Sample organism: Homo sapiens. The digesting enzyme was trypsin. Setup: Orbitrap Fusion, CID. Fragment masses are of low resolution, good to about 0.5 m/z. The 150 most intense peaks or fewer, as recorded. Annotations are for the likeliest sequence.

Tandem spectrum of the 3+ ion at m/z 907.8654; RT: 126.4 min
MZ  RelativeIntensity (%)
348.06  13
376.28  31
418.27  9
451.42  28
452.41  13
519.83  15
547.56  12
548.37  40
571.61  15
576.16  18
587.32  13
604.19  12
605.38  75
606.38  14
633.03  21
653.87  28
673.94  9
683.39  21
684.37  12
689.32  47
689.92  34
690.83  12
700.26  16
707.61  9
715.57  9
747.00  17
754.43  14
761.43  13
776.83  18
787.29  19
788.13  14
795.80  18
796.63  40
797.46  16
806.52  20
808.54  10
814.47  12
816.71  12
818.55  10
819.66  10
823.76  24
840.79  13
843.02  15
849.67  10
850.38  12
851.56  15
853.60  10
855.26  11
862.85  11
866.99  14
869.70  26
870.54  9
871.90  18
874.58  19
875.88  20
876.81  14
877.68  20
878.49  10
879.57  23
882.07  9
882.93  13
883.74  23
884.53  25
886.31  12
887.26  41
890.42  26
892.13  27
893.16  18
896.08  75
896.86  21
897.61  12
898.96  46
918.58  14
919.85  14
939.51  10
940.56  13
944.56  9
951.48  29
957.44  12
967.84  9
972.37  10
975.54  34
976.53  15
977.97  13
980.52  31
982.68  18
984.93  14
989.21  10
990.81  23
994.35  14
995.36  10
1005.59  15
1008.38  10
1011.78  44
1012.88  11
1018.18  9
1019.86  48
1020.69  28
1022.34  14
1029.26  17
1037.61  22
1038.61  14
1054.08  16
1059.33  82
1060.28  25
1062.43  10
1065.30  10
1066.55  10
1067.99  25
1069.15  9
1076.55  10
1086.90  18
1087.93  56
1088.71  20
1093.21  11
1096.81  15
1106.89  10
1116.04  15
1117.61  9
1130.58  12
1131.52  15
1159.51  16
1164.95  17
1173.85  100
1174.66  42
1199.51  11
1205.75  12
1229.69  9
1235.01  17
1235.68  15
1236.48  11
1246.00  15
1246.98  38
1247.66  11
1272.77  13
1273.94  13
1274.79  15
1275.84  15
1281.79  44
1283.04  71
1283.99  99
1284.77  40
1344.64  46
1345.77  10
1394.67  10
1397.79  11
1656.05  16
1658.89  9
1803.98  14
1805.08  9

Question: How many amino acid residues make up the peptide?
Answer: Residue count: 17.

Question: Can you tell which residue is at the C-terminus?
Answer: Lysine [K].

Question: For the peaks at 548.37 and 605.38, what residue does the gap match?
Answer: A difference of 57.01 is observed; it matches glycine (G), residue mass 57.02.

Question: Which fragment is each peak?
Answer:
451.42: y1
548.37: y2
605.38: y3
1037.61: y4
689.92: y7 2+
747.00: y8 2+
796.63: y9 2+
1803.98: y11
1011.78: y13 2+
1173.85: y16 2+
376.28: b1
587.32: b3
918.58: b6
1130.58: b8
1229.69: b9
1344.64: b10
843.02: b13 2+
1059.33: b14 2+
1087.93: b15 2+
683.39: b4-NH3
606.38: y3 isotope
684.37: b4-NH3 isotope
1038.61: y4 isotope
1345.77: b10 isotope
1805.08: y11 isotope

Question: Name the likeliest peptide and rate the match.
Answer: [TMTpro]-APNISMPDVDLNLK[TMTpro]GPK[TMTpro], probability 99%

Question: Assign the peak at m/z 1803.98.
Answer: That peak, m/z 1803.98, is y11: the last 11 residues (PDVDLNLKGPK), charge 1+.